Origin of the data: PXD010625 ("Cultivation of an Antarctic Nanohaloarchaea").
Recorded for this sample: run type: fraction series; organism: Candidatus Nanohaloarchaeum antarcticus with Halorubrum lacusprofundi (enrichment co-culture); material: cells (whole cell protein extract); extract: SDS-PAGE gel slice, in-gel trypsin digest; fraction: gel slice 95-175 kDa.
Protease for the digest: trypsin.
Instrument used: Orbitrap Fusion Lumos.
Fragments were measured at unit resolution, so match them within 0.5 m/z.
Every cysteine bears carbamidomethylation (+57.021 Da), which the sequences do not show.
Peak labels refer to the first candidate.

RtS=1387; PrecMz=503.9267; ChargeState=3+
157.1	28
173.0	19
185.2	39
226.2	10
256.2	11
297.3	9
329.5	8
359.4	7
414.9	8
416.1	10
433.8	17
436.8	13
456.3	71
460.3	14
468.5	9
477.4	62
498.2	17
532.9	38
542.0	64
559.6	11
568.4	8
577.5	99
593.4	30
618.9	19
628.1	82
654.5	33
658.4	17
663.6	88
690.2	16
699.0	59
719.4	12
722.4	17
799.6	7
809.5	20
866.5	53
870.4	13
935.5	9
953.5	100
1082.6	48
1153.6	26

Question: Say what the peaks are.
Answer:
mz,ion
157.1,y_1-H2O or a_2
185.2,b_2
256.2,b_3
297.3,y_5(2+)
359.4,y_3
433.8,y_8(2+)
456.3,y_4
468.5,y_9-H2O(2+)
477.4,y_9(2+)
498.2,prec-H2O(3+)
532.9,y_10-H2O(2+)
542.0,y_10(2+)
568.4,y_11-H2O(2+)
577.5,y_11(2+)
593.4,y_5
618.9,y_12-H2O(2+)
628.1,y_12(2+)
654.5,y_13-H2O(2+)
663.6,y_13(2+)
699.0,y_14(2+)
722.4,y_6
809.5,y_7
866.5,y_8
935.5,y_9-H2O
953.5,y_9
1082.6,y_10
1153.6,y_11

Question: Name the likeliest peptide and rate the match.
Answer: LAATAESGSEHPLAR
Confidence: 99%

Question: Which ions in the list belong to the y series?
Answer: y3, y4, y5, y6, y7, y8, y9, y10, y11, y12, y13 and y14.

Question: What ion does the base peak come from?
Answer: The signal at m/z 953.5 corresponds to y_9, namely the last 9 residues (SGSEHPLAR), charge 1+.

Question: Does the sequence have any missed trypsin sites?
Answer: Missed sites: 0.

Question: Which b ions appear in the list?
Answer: b2 and b3.